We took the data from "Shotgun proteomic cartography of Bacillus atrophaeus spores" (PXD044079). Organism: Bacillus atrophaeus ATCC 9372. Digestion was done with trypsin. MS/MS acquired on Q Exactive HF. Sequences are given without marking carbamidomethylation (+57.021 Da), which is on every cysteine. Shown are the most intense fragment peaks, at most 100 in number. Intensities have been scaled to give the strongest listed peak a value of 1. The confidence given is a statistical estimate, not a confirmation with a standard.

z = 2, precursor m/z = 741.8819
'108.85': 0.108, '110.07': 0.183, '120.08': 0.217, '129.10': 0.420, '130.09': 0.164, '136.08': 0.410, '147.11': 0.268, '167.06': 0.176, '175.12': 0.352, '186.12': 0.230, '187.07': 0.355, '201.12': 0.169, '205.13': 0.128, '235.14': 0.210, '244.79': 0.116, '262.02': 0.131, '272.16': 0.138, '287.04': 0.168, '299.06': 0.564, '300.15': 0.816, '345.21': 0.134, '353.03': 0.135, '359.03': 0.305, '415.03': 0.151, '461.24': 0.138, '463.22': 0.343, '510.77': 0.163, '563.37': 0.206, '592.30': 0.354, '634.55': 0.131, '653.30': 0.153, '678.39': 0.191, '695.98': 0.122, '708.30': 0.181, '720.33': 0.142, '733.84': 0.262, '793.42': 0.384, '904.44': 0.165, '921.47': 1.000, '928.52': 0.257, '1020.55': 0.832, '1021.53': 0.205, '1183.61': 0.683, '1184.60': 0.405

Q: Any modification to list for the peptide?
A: None to report.

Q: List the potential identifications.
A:
1. DAIYVQDDIFKR (prob. 0.99)

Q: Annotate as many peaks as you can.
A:
| m/z | ion |
|---|---|
| 175.12 | y_1 |
| 563.37 | y_4 |
| 678.39 | y_5 |
| 793.42 | y_6 |
| 921.47 | y_7 |
| 461.24 | y_7++ |
| 1020.55 | y_8 |
| 510.77 | y_8++ |
| 1183.61 | y_9 |
| 592.30 | y_9++ |
| 187.07 | b_2 |
| 300.15 | b_3 |
| 463.22 | b_4 |
| 904.44 | y_7-NH3 |
| 272.16 | a_3 |
| 120.08 | imm. F |
| 136.08 | imm. Y |